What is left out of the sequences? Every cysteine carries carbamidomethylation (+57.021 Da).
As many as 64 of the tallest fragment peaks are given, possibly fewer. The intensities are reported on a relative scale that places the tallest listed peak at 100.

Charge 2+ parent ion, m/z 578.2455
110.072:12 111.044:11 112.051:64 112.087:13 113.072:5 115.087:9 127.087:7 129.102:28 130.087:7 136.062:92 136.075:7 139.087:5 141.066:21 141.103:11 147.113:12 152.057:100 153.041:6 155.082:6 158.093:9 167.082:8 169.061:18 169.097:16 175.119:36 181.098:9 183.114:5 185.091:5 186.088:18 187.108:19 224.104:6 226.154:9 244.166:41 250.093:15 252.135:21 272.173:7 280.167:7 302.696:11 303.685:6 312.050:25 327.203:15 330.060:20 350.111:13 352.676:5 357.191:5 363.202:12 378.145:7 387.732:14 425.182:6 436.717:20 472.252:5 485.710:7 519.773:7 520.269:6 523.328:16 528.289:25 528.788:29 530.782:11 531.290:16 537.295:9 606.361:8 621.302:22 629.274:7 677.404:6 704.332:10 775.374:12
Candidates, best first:
#1 ANPAT(ph)PVT(ph)PK (99%)
Modifications: phosphorylation on T5 and phosphorylation on T8; Formula: C44H76N12O20P2; Calculated monoisotopic mass: 1154.4774 Da; Precursor mass error: -0.8 ppm; Explained intensity: 27%; Bonds covered: 5 of 9
Matched peaks: y1 +K (147.113); y2 +P (244.166); y3 +T(ph) (425.182); y5 +PV (621.302); y8^2+ +PAT(ph) (485.710); b2 +AN (186.088); y1-H2O (129.102); y1-NH3 (130.087); y2-H2O (226.154); y3-H3PO4 (327.203); y5-H3PO4 (523.328); y6-H3PO4 (704.332); y6-H3PO4^2+ (352.676); y7-H3PO4 (775.374); y8-H3PO4^2+ (436.717); b2-NH3 (169.061); a2 (158.093); PAT(ph) internal (350.111); T(ph)PV internal (378.145)

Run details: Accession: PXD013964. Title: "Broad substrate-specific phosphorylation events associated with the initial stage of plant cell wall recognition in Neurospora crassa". Sample from Neurospora crassa. Conditions of this sample: strain: FGSC 2489; genotype: wild type; medium: Vogel's salts, pre-grown on 2% sucrose; treatment: glucomannodextrins; dose: 2 mM; time: 2 minute; extract: IMAC phosphopeptide enrichment. Spectrometer: Q Exactive.